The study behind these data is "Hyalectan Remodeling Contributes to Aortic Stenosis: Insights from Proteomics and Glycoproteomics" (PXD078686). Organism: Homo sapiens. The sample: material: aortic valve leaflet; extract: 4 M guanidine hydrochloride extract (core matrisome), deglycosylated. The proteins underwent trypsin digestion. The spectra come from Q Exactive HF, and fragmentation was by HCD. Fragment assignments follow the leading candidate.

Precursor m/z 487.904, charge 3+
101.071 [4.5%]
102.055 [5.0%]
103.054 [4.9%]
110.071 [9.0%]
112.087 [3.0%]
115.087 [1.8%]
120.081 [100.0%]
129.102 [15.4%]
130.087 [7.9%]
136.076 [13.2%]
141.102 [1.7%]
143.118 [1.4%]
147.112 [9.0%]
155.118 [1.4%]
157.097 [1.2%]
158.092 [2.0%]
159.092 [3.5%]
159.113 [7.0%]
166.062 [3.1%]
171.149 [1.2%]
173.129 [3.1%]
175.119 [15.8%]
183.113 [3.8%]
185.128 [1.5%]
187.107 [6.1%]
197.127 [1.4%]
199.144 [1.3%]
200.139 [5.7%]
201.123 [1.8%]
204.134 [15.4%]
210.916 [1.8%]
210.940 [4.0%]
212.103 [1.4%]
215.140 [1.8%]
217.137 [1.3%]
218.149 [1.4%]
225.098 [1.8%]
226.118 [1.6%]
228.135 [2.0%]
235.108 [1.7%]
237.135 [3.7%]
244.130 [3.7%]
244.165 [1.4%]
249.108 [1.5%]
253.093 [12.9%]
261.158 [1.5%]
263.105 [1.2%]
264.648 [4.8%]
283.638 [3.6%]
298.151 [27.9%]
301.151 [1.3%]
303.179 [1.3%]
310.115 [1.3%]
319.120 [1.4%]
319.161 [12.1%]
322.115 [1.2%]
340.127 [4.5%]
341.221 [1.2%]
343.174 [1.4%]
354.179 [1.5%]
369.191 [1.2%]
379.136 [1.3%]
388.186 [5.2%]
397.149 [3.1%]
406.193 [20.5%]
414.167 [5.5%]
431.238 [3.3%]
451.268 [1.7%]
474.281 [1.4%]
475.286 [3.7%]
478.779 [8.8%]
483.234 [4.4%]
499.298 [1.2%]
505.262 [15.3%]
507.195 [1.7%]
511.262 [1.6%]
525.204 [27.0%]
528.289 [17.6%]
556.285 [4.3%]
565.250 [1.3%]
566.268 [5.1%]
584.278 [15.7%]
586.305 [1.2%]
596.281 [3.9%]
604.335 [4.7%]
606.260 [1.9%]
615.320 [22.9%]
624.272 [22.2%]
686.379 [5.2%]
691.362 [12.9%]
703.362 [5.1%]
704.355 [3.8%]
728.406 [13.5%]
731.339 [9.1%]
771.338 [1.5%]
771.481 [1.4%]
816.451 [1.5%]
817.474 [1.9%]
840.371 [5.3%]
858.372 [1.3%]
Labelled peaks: y1+ = 147.112, y2+ = 204.134, y3+ = 319.161, y4+ = 406.193, y5+ = 505.262, y6+ = 604.335, y7+ = 691.362, b2+ = 253.093, b3+ = 340.127, b4+ = 397.149, b5+ = 525.204, b5++ = 263.105, b6+ = 624.272, b7+ = 771.338, b8+ = 858.372, y1-H2O+ = 129.102, y1-NH3+ = 130.087, y2-NH3+ = 187.107, y3-H2O+ = 301.151, y4-H2O+ = 388.186, y5-H2O++ = 244.130, b3-H2O+ = 322.115, b4-H2O+ = 379.136, b5-H2O+ = 507.195, b6-H2O+ = 606.260, b8-H2O+ = 840.371, a2+ = 225.098, a6+ = 596.281, VV-CO internal = 171.149, VV internal = 199.144, QV-CO internal = 200.139, QV internal = 228.135, FS internal = 235.108, imm(Q) = 101.071, imm(H) = 110.071, imm(F) = 120.081
ID: DHSGQVFSVVSN[Deamidated]GK 99%
Modified residues: deamidation on N12; Measured neutral mass: 1460.690 Da; Order not shown by the fragments: D1-H2